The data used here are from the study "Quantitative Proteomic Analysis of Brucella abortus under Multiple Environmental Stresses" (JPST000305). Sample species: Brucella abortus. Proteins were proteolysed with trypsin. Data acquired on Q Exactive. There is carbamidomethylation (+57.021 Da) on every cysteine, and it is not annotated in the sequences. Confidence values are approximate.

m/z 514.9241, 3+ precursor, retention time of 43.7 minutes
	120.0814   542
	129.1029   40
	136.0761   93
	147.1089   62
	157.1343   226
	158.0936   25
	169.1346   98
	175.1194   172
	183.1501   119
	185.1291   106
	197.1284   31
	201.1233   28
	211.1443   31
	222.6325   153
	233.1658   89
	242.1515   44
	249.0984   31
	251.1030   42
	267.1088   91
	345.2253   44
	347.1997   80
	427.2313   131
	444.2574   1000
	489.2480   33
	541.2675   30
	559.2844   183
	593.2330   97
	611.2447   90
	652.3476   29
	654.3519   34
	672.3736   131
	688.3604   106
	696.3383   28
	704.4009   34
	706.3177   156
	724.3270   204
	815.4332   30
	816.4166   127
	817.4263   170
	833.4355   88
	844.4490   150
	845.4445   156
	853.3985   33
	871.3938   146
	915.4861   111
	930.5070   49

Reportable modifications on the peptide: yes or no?
None to report.

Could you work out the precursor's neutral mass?
Taking the proton mass 1.00728 off the m/z and then multiplying by 3 gives 1541.750 Da.

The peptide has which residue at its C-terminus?
R, arginine.

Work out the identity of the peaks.
120.0814 -> Imm-F, 158.0936 -> y1-NH3+, 175.1194 -> y1+, 222.6325 -> y4++, 249.0984 -> b2-H2O+, 267.1088 -> b2+, 427.2313 -> y4-NH3+, 444.2574 -> y4+, 559.2844 -> y5+, 593.2330 -> b6-H2O+, 611.2447 -> b6+, 654.3519 -> y6-H2O+, 672.3736 -> y6+, 706.3177 -> b7-H2O+, 724.3270 -> b7+, 871.3938 -> b8+

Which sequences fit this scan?
EHEGGTLFIDPATR - 99%

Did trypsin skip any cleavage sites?
Count: 0.

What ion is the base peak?
The ion observed at m/z 444.2574 is y4+. It represents the last 4 residues (PATR), charge 1+.

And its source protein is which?
DNA mismatch repair protein MutS (mutS, Q57FM9), residues 285 to 298.

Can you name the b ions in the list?
b2, b6, b7 and b8.